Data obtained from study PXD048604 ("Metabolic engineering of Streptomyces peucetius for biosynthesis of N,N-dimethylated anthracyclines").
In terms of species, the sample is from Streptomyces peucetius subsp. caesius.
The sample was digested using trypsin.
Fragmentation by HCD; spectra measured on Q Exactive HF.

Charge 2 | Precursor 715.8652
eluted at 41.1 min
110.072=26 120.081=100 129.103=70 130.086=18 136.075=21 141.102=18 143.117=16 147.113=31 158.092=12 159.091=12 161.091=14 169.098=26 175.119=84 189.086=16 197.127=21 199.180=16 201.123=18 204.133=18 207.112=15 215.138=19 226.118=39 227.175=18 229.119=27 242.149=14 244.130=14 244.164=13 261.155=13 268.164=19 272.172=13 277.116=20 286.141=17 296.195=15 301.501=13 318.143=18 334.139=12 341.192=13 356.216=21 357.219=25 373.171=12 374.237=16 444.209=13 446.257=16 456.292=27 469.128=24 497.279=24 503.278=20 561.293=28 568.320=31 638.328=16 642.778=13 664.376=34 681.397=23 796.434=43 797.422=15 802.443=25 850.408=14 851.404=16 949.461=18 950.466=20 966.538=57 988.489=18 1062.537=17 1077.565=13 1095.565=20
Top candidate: TSFEGIDIAGVH[Carbamidomethyl]K - possible
Precursor neutral mass: 1429.716 Da
Interpreted peaks: 110.072 (Imm-H), 120.081 (Imm-F), 129.103 (y1-H2O), 130.086 (y1-NH3), 147.113 (y1), 161.091 (a2), 189.086 (b2), 242.149 (internal IAG), 286.141 (internal GID), 318.143 (b3-H2O), 334.139 (internal FEG), 341.192 (y2), 446.257 (y8-H2O 2+), 497.279 (y4), 568.320 (y5), 664.376 (y6-NH3), 681.397 (y6), 796.434 (y7), 966.538 (y9), 1077.565 (y10-H2O), 1095.565 (y10)